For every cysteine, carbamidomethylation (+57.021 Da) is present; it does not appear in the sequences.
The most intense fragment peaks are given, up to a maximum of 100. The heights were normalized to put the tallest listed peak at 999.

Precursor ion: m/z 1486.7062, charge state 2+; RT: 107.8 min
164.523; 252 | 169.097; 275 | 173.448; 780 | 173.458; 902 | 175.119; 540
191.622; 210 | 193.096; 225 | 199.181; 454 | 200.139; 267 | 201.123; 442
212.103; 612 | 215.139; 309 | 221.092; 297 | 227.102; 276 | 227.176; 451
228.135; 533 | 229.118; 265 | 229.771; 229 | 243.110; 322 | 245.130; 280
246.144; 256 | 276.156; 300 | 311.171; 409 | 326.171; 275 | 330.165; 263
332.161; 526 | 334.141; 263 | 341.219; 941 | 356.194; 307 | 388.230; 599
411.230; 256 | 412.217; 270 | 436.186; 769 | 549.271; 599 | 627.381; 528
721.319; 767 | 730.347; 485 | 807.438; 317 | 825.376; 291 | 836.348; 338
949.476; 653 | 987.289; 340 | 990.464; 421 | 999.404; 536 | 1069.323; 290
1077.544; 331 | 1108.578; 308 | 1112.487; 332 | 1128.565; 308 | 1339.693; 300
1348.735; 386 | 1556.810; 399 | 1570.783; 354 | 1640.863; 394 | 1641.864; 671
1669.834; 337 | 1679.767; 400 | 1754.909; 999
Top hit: IINISSM[+15.9949]YGINAPNVQELYDGDLCEK
Posterior probability: 0.90
Modifications: oxidation on M7
Molecular formula: C128H202N32O45S2
Monoisotopic mass: 2971.3943 Da
Precursor error: +1.2 ppm
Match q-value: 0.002
Protein match: Oxidoreductase, short chain dehydrogenase/reductase family protein (HMPREF0397_1946, D5RFG1)
Organism: Fusobacterium nucleatum
Neutral mass: 2971.398 Da
Annotation:
- 341.219: b3+
- 436.186: y3+
- 721.319: y6+
- 549.271: y4+
- 999.404: y8+
- 199.181: a2+
- 227.176: b2+
- 311.171: PNV internal
- 1679.767: y14+
- 836.348: y7+
- 1112.487: y9+
- 1108.578: b10+
- 356.194: GINA internal
- 276.156: y2+

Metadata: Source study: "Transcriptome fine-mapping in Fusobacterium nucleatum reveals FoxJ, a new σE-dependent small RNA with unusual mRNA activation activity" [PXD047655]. Species of origin: Fusobacterium nucleatum subsp. nucleatum ATCC 23726. Experimental condition: strain: ATCC 23726; material: cells; genome: NZ_CP028109.1. Cleavage enzyme: trypsin. Instrument: Orbitrap Fusion (fragmentation by HCD).